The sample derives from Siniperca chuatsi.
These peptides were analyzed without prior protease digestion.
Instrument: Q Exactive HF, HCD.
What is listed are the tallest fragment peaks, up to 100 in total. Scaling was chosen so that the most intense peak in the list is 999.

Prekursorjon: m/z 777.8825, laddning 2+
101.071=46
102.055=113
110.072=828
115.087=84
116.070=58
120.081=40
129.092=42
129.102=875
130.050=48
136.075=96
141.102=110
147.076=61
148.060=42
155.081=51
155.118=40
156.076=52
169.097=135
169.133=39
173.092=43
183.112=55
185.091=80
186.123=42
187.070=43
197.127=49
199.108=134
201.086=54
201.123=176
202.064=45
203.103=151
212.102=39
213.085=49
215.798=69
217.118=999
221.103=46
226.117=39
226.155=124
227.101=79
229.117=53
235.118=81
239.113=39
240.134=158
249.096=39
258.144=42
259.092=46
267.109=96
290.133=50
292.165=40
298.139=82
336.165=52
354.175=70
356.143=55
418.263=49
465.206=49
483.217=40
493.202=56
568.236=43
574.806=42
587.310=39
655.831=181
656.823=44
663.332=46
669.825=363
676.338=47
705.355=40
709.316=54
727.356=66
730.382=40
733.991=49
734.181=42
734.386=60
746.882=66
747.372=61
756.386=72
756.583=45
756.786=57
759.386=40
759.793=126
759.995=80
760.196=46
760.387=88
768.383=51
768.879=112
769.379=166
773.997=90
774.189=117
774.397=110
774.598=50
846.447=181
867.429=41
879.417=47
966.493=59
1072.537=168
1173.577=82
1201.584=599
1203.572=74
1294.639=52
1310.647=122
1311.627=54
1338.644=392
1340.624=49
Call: YNELRVAPEEHPT (99%)
Modifications: none; Calculated mass: 1553.7474 Da; Mass error: +1.9 ppm; Matched intensity: 52%; Bond coverage: 6 of 12; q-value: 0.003; Observed mass: 1553.750 Da
Peak assignments:
| m/z | ion |
|---|---|
| 102.055 | y1-H2O |
| 110.072 | imm(H) |
| 136.075 | imm(Y) |
| 141.102 | AP-CO internal |
| 169.097 | AP internal |
| 199.108 | y2-H2O |
| 217.118 | y2 |
| 227.101 | PE internal |
| 235.118 | HP internal |
| 239.113 | EH-CO internal |
| 249.096 | EH-H2O internal |
| 259.092 | EE internal |
| 267.109 | EH internal |
| 298.139 | APE internal |
| 336.165 | y3-H2O |
| 354.175 | y3 |
| 356.143 | PEE internal |
| 465.206 | y4-H2O |
| 483.217 | y4 |
| 493.202 | PEEH internal |
| 574.806 | y10^2 |
| 669.825 | b11^2 |
| 676.338 | b5 |
| 709.316 | y6 |
| 768.879 | prec-H2O^2 |
| 769.379 | prec-H2O^2 isotope |
| 846.447 | b7 |
| 879.417 | y8 |
| 1072.537 | b9 |
| 1201.584 | b10 |
| 1310.647 | a11 |
| 1338.644 | b11 |